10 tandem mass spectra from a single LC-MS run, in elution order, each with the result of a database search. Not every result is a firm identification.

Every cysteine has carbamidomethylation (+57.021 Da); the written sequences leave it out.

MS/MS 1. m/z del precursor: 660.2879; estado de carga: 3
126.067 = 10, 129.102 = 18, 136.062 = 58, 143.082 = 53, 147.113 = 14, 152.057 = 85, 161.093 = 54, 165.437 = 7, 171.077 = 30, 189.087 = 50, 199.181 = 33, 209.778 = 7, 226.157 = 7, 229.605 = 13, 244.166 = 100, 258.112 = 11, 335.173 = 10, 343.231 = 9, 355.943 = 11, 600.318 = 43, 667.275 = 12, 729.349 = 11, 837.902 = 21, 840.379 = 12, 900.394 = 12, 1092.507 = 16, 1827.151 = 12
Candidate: STSGPRPGCQPSS(+79.97)PCVPK (prob. 70%) or STSGPRPGCQPS(+79.97)SPCVPK (prob. 15%)
Positional isomers that this scan does not fully resolve.
Annotated peaks under the best match:
y(1)-H2O	129.102
y(1)	147.113
a(2)	161.093
b(2)-H2O	171.077
b(2)	189.087
y(2)-H2O	226.157
y(2)	244.166
b(3)-H2O	258.112
y(6)-H3PO4²⁺	335.173
y(3)	343.231
y(5)	600.318
b(9)	900.394

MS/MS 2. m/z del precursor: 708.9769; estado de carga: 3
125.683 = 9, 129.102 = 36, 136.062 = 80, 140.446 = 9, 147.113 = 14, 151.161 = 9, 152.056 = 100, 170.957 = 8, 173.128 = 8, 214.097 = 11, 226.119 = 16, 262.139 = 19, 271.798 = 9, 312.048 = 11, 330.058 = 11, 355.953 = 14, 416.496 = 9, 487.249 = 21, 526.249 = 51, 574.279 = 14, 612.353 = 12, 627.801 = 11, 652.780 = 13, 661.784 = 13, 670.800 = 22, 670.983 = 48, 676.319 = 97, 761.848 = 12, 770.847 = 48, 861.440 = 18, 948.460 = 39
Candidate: S(+79.97)PRPQSFCHSSSISPQDK (prob. 75%) or SPRPQS(+79.97)FCHSSSISPQDK (prob. 15%)
Positional isomers that this scan does not fully resolve.
Annotated peaks under the best match:
y(1)-H2O	129.102
y(1)	147.113
y(2)	262.139
y(4)	487.249
y(5)	574.279
b(12)-H3PO4²⁺	670.800
precursor-H3PO4³⁺	676.319
b(14)-H3PO4²⁺	770.847
y(8)	861.440
y(9)	948.460

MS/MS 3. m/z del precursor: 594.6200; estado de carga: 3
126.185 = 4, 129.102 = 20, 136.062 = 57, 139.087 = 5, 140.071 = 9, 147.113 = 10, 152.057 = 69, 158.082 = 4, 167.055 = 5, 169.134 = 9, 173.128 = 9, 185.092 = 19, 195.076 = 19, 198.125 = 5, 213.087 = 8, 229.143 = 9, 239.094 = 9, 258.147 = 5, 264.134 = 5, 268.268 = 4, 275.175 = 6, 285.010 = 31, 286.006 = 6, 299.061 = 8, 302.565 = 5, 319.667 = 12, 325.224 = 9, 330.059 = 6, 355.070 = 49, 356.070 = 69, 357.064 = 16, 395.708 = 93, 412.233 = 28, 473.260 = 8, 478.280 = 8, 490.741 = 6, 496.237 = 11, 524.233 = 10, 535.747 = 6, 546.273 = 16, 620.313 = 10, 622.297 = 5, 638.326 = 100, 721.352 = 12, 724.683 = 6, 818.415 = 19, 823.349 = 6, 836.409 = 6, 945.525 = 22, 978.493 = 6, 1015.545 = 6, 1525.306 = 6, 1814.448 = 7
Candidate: ETDPVKS(+79.97)PPLPEHQK (prob. 65%) or ET(+79.97)DPVKSPPLPEHQK (prob. 20%)
Positional isomers that this scan does not fully resolve.
Annotated peaks under the best match:
y(1)-H2O	129.102
y(1)	147.113
b(2)-H2O	213.087
y(2)-NH3	258.147
y(2)	275.175
y(5)²⁺	319.667
PVK internal	325.224
y(3)	412.233
y(8)²⁺	473.260
b(5)-H2O	524.233
y(5)-H2O	620.313
y(5)	638.326
b(8)-H3PO4	836.409
y(8)	945.525

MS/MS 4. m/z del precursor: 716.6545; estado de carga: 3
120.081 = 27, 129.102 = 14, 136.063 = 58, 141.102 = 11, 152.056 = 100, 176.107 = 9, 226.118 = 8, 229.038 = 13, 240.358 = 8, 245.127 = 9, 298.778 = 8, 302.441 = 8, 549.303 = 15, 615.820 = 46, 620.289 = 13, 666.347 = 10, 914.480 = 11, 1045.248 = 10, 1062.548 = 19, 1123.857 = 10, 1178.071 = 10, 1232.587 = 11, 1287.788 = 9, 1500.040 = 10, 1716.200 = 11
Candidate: FTS(+79.97)QDASTPASSELNKQEK (prob. 20%) or FTSQDAS(+79.97)TPASSELNKQEK (prob. 20%) or FT(+79.97)SQDASTPASSELNKQEK (prob. 15%) or FTSQDAST(+79.97)PASSELNKQEK (prob. 5%)
Positional isomers that this scan does not fully resolve.
Annotated peaks under the best match:
imm. F	120.081
y(1)-H2O	129.102
y(11)²⁺	615.820
y(12)²⁺	666.347
y(9)	1062.548

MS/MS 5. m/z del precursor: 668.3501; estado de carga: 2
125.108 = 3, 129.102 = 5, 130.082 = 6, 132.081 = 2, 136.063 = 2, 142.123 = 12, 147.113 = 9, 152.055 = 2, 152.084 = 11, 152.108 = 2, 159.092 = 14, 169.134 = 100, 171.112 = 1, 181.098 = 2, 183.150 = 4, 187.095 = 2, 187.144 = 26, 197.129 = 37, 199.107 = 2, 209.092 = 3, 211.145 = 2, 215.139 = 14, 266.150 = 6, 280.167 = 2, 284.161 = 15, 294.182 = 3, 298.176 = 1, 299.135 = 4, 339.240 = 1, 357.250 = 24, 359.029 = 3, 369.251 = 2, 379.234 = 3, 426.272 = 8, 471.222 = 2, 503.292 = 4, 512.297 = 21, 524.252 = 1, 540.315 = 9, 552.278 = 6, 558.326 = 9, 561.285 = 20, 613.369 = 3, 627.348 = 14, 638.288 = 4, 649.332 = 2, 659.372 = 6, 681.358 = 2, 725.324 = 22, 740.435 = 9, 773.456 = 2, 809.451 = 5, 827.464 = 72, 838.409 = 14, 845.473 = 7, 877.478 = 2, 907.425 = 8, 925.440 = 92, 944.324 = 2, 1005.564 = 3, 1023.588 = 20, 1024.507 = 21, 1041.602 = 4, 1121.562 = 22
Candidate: LTPVSLSNS(+79.97)PIK (prob. 99%)
PTMs: phosphorylation on S9
Annotated peaks:
y(1)-H2O	129.102
y(1)	147.113
TP-CO internal	171.112
TP-H2O internal	181.098
PI-CO internal	183.150
a(2)	187.144
b(2)-H2O	197.129
TP internal	199.107
PI internal	211.145
b(2)	215.139
PVS-H2O internal	266.150
TPV-H2O internal	280.167
PVS internal	284.161
b(3)-H2O	294.182
TPV internal	298.176
y(3)-H2O	339.240
y(3)	357.250
y(4)-H3PO4	426.272
y(10)-H3PO4²⁺	512.297
y(4)	524.252
y(5)-H3PO4	540.315
y(10)-H2O²⁺	552.278
y(10)²⁺	561.285
y(6)-H3PO4	627.348
y(5)	638.288
y(6)	725.324
y(7)-H3PO4	740.435
y(8)-H3PO4	827.464
y(7)	838.409
y(8)-H2O	907.425
y(8)	925.440
y(10)-H3PO4	1023.588
y(9)	1024.507
y(10)	1121.562

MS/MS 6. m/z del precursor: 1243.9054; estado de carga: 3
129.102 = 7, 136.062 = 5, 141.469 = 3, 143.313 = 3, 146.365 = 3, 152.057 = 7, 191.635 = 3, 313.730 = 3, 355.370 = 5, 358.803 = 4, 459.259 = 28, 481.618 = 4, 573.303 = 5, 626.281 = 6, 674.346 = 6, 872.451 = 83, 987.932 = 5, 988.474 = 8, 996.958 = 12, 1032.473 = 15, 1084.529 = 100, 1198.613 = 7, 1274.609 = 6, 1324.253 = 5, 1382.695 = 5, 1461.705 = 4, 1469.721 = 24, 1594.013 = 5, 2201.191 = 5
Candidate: KYTLENKEEGSLS(+79.97)DTEADAVSGQLPDPTTNPSAGK (prob. 30%) or KYTLENKEEGS(+79.97)LSDTEADAVSGQLPDPTTNPSAGK (prob. 25%) or KYT(+79.97)LENKEEGSLSDTEADAVSGQLPDPTTNPSAGK (prob. 15%) or KYTLENKEEGSLSDT(+79.97)EADAVSGQLPDPTTNPSAGK (prob. 15%)
Positional isomers that this scan does not fully resolve.
Annotated peaks under the best match:
y(1)-H2O	129.102
y(5)	459.259
y(6)	573.303
PDPTTN internal	626.281
y(7)	674.346
y(9)	872.451
b(18)-H3PO4²⁺	996.958
b(19)-H3PO4²⁺	1032.473
y(11)	1084.529
b(24)-H3PO4²⁺	1274.609
y(14)	1382.695
b(13)-H3PO4	1461.705
y(15)	1469.721

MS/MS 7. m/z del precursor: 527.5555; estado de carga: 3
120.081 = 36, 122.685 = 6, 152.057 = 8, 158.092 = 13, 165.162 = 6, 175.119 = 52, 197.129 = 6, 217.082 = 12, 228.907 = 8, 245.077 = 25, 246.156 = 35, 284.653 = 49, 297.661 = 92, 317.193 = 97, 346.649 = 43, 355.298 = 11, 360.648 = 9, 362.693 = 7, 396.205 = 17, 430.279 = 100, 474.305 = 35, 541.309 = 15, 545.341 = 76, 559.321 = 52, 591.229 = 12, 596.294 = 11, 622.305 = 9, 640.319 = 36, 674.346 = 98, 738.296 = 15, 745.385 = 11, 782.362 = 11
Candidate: S(+79.97)RPTS(+79.97)FADELAAR (prob. 45%) or S(+79.97)RPT(+79.97)SFADELAAR (prob. 25%) or SRPT(+79.97)S(+79.97)FADELAAR (prob. 25%)
Positional isomers that this scan does not fully resolve.
Annotated peaks under the best match:
imm. F	120.081
y(1)-NH3	158.092
y(1)	175.119
DE-CO internal	217.082
DE internal	245.077
y(2)	246.156
y(3)	317.193
y(4)	430.279
y(5)-H2O	541.309
y(5)	559.321
b(5)-H3PO4	591.229
y(6)	674.346
b(6)-H3PO4	738.296
y(7)	745.385

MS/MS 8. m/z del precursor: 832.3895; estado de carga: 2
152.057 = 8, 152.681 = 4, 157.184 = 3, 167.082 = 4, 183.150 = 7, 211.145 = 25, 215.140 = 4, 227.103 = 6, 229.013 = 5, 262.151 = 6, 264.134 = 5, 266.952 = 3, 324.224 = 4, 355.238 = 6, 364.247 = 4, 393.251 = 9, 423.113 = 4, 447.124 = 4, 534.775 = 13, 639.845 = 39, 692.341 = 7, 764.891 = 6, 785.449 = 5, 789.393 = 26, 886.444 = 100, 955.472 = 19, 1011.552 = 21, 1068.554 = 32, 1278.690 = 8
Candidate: ASEPLLS(+79.97)PPPFGESR (prob. 99%)
PTMs: phosphorylation on S7
Annotated peaks:
PL-CO internal	183.150
PL internal	211.145
EP internal	227.103
y(2)	262.151
y(10)-H3PO4²⁺	534.775
y(12)-H3PO4²⁺	639.845
y(6)	692.341
y(7)	789.393
y(8)	886.444
y(9)-H3PO4	955.472
y(10)-H3PO4	1068.554
y(12)-H3PO4	1278.690

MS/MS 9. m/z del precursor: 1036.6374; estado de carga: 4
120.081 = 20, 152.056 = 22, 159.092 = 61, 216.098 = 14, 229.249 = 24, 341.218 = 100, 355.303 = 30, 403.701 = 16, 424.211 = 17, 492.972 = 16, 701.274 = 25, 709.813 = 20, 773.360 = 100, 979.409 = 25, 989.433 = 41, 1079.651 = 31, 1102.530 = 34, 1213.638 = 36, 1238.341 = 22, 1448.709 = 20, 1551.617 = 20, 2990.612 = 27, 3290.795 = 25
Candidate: GEGTHS(+79.97)EEEGFAMDEEDS(+79.97)DGELNTWELSEGTNCPPK (prob. 15%) or GEGTHS(+79.97)EEEGFAMDEEDSDGELNT(+79.97)WELSEGTNCPPK (prob. 10%) or GEGTHSEEEGFAMDEEDS(+79.97)DGELNT(+79.97)WELSEGTNCPPK (prob. 10%) or GEGT(+79.97)HS(+79.97)EEEGFAMDEEDSDGELNTWELSEGTNCPPK (prob. 10%)
Positional isomers that this scan does not fully resolve.
Annotated peaks under the best match:
imm. F	120.081
imm. W	159.092
a(3)	216.098
y(3)	341.218
y(7)	773.360
y(9)	989.433
y(10)	1102.530

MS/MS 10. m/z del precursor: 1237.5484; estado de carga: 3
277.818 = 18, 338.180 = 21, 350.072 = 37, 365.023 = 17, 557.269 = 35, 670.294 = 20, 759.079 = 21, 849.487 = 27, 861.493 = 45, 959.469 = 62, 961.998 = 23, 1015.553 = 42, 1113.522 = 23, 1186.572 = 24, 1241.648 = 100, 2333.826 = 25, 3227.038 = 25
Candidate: SRIPS(+79.97)PLQPEMQGTPDDEPSEPEPS(+79.97)PSTLIYR (prob. 50%) or S(+79.97)RIPSPLQPEMQGTPDDEPSEPEPS(+79.97)PSTLIYR (prob. 10%)
Positional isomers that this scan does not fully resolve.
Annotated peaks under the best match:
y(2)	338.180
y(9)²⁺	557.269
y(7)	849.487
b(8)-H3PO4	861.493
b(8)	959.469
y(9)-H3PO4	1015.553
y(9)	1113.522
y(11)-H3PO4	1241.648

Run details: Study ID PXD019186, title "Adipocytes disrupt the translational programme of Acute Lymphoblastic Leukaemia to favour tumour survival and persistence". Sample source (organism): Homo sapiens. The study asks how bone marrow adipocytes change the signalling of acute lymphoblastic leukaemia cells. Nalm-6 cells were co-cultured with 3T3-L1 adipocytes or pre-adipocytes for 24 or 72 h, then profiled by label-free phosphoproteomics. There were two biological replicates per condition, each injected twice. Experimental condition: strain: Nalm-6; material: leukaemia cells isolated from co-culture; health: acute lymphoblastic leukaemia; medium: RPMI 1640 with 10% FBS; extract: phosphopeptides (TiO2 enrichment). Protease for the digest: trypsin. Run on Q Exactive.